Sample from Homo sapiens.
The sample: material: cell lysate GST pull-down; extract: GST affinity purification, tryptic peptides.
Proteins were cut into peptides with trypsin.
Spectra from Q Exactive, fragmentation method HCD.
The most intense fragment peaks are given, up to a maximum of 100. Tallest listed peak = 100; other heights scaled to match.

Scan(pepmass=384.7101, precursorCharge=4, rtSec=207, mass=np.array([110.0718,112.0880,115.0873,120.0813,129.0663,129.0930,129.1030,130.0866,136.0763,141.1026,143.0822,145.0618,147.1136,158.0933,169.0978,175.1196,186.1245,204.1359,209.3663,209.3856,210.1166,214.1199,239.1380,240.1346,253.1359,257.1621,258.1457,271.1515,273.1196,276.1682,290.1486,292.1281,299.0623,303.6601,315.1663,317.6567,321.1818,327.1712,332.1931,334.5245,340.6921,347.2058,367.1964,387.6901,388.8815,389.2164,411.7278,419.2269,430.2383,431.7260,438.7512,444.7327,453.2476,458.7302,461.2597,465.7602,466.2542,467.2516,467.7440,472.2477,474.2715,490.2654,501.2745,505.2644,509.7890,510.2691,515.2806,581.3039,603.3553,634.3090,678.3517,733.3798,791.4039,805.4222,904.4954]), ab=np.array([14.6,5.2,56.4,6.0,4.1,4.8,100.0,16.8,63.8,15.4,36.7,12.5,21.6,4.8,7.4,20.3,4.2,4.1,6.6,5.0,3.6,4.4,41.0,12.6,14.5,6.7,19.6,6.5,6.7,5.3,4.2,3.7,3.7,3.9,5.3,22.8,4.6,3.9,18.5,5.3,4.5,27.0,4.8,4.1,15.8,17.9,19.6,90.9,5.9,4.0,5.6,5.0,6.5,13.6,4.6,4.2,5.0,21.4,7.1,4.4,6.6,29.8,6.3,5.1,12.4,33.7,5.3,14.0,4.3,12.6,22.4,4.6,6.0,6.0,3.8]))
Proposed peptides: {"AAAKDK[+57.0215]YQLASGQK": "25%", "AAAK[+57.0215]DKYQLASGQK": "25%", "AAAKD[+57.0215]KYQLASGQK": "15%", "[+57.0215]-AAAKDKYQLASGQK": "5%", "something else": "30%"}
The doubt is over which residue is modified.
Measured neutral mass: 1534.811 Da
Matched peaks (first sequence): 115.09 = a2 | 129.10 = y1-H2O | 130.09 = y1-NH3 | 136.08 = imm Y | 143.08 = b2 | 145.06 = int. SG | 147.11 = y1 | 186.12 = a3 | 210.12 = y4 2+ | 214.12 = b3 | 257.16 = y2-H2O | 258.15 = y2-NH3 | 273.12 = int. SGQ | 292.13 = int. YQ | 315.17 = y3-NH3 | 332.19 = y3 | 419.23 = y4 | 458.73 = b8-NH3 2+ | 467.25 = b8 2+ | 472.25 = y5-H2O | 490.27 = y5 | 515.28 = b9-NH3 2+ | 603.36 = y6 | 805.42 = b7